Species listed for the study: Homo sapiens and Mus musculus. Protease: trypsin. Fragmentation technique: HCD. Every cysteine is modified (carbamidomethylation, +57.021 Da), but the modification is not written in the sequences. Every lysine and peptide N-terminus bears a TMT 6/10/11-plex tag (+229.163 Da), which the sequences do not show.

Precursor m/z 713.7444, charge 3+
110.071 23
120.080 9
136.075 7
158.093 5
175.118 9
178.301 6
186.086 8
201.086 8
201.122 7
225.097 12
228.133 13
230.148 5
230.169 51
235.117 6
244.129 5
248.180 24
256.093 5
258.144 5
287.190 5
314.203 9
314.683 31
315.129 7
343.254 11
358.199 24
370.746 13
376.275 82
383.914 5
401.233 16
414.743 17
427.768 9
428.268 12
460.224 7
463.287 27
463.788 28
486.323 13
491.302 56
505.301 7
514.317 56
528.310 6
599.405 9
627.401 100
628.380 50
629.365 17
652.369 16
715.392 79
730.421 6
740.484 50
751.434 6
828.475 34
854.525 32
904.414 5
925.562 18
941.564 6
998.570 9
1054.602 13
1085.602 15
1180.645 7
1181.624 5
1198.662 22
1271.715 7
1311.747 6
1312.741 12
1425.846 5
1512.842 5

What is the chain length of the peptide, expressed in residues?
16 residues long.

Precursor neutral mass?
The m/z less the proton mass (1.00728), all multiplied by 3, is 2138.211 Da.

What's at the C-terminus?
Residue: lysine (K).

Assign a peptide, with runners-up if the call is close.
GNLLINAESGLLSHDK
Conf.: 99%
Other possibilities: none in contention

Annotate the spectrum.
627.401  b4
376.275  y1
715.392  y4
514.317  b3
491.302  y2
230.169  intact tag
740.484  b5
828.475  y5
854.525  b6
314.683  y3^2+
358.199  y4^2+
110.071  Imm-H
1198.662  b10
925.562  b7
414.743  y5^2+
401.233  b2
1085.602  y8
1054.602  b8
486.323  a3
228.133  int NL
225.097  int SH
998.570  y7
599.405  a4
186.086  int NA
201.086  int AE
1180.645  b10-18
315.129  int NAE
201.122  int LS
1311.747  b11
941.564  y6
1181.624  b10-17
258.144  int SGL
158.093  int NA-28
287.190  b1

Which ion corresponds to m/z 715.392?
m/z 715.392 corresponds to y4, i.e. the last 4 residues (SHDK), charge 1+.